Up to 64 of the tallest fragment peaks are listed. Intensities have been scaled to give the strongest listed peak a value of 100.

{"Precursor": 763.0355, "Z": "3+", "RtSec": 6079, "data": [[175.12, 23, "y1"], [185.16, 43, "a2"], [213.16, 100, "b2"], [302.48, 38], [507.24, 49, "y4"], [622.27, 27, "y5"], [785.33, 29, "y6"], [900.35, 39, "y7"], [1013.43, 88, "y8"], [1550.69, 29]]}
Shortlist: {"VLVEGETFANTLLDYDSMNR": 0.90}
Modified residues: none
Elemental formula: C99H155N25O35S
Matched intensity: 86%
Bond coverage: 7 of 19
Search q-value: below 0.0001
Neutral mass: 2286.085 Da
Residues the ladder does not order: V1-L2, V3-L12, S17-N19

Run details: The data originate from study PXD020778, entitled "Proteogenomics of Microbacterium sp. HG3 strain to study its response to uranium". The sample material stems from Microbacterium sp. Sample conditions: strain: HG3. The proteins had been digested by trypsin. These spectra were measured on Q Exactive HF.